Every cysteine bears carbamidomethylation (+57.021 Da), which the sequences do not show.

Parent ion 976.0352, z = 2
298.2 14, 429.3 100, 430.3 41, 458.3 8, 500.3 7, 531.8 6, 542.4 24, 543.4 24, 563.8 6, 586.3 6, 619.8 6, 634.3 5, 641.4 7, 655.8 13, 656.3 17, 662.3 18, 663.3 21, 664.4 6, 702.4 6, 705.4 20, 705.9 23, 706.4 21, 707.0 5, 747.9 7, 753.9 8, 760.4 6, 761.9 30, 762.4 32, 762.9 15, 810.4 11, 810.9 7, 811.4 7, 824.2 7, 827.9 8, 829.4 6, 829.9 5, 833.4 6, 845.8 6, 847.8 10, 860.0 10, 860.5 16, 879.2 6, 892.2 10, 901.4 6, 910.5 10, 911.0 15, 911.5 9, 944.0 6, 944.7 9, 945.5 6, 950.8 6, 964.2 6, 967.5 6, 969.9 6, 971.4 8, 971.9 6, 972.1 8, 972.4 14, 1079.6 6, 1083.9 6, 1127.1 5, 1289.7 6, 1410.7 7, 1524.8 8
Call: AGKNSGM[+15.9949]PPGAAAIAVLPVTL
Probability: 99%
Calculated mass: 1950.0608 Da
Matched intensity: 34%
Bonds covered: 8 of 20
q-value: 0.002
Taxon: Homo sapiens
Fragment annotation:
298.2 14 [unassigned], 429.3 100 [y4], 430.3 41 [unassigned], 458.3 8 [b5], 500.3 7 [unassigned], 531.8 6 [unassigned], 542.4 24 [y5], 543.4 24 [unassigned], 563.8 6 [unassigned], 586.3 6 [unassigned], 619.8 6 [unassigned], 634.3 5 [a7], 641.4 7 [y6], 655.8 13 [b15^2], 656.3 17 [unassigned], 662.3 18 [b7], 663.3 21 [unassigned], 664.4 6 [unassigned], 702.4 6 [unassigned], 705.4 20 [b16^2], 705.9 23 [unassigned], 706.4 21 [unassigned], 707.0 5 [unassigned], 747.9 7 [unassigned], 753.9 8 [unassigned], 760.4 6 [unassigned], 761.9 30 [b17^2], 762.4 32 [unassigned], 762.9 15 [unassigned], 810.4 11 [b18^2], 810.9 7 [unassigned], 811.4 7 [unassigned], 824.2 7 [unassigned], 827.9 8 [unassigned], 829.4 6 [unassigned], 829.9 5 [unassigned], 833.4 6 [unassigned], 845.8 6 [unassigned], 847.8 10 [unassigned], 860.0 10 [b19^2], 860.5 16 [unassigned], 879.2 6 [unassigned], 892.2 10 [unassigned], 901.4 6 [unassigned], 910.5 10 [b20^2], 911.0 15 [unassigned], 911.5 9 [unassigned], 944.0 6 [unassigned], 944.7 9 [unassigned], 945.5 6 [unassigned], 950.8 6 [unassigned], 964.2 6 [unassigned], 967.5 6 [unassigned], 969.9 6 [unassigned], 971.4 8 [unassigned], 971.9 6 [unassigned], 972.1 8 [unassigned], 972.4 14 [unassigned], 1079.6 6 [unassigned], 1083.9 6 [unassigned], 1127.1 5 [unassigned], 1289.7 6 [y14], 1410.7 7 [unassigned], 1524.8 8 [unassigned]

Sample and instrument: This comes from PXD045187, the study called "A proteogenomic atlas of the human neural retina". The sample originates from Homo sapiens. Conditions of this sample: material: neural retina; clinical group: healthy (no visual impairment). Digested with chymotrypsin. Spectra were acquired on timsTOF Pro 2. Fragment tolerance: 0.5 m/z.